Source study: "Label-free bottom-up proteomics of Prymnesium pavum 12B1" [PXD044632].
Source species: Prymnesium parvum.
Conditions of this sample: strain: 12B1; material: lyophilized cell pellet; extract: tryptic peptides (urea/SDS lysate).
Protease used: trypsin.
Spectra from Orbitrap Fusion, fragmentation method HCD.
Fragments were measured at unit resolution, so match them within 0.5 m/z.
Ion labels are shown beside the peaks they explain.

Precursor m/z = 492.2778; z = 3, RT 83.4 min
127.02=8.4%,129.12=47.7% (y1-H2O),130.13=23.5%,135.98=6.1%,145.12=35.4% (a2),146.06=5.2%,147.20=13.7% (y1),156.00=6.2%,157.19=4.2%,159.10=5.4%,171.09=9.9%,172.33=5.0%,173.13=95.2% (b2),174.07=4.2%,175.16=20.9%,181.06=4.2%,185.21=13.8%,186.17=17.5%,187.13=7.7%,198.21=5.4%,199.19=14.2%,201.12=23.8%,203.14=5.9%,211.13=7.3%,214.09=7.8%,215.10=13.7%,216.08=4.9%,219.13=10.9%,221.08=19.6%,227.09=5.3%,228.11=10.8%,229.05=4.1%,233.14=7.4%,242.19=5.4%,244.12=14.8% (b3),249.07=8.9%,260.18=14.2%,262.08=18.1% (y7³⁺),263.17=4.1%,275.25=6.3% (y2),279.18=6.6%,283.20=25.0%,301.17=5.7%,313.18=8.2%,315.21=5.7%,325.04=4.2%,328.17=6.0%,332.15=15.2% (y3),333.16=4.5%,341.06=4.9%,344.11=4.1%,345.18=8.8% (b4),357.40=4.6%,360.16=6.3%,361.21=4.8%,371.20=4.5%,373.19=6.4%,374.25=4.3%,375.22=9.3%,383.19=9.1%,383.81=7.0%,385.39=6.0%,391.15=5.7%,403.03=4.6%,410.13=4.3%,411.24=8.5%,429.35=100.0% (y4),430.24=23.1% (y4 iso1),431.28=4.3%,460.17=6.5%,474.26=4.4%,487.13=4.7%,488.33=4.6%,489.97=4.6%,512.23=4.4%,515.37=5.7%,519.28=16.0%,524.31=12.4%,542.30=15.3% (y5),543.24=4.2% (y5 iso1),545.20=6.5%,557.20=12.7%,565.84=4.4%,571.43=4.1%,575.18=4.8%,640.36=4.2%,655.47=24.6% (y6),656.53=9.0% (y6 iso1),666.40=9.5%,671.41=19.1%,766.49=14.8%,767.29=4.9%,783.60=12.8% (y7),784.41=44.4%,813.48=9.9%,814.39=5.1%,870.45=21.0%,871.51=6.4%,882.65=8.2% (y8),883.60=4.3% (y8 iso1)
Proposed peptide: DGATTFVQLLPGKK (99%)
Elemental formula: C67H111N17O20 | Calculated monoisotopic mass: 1473.8191 Da | Share of listed intensity explained: 39% | Backbone bonds with an ion: 11 of 13 | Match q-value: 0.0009 | Source protein: Uncharacterized protein (AB1Y20_010262, A0AB34K8E2) | Protein positions: 58-71 | Order not fixed by the main ion series: D1-G2, T5-F6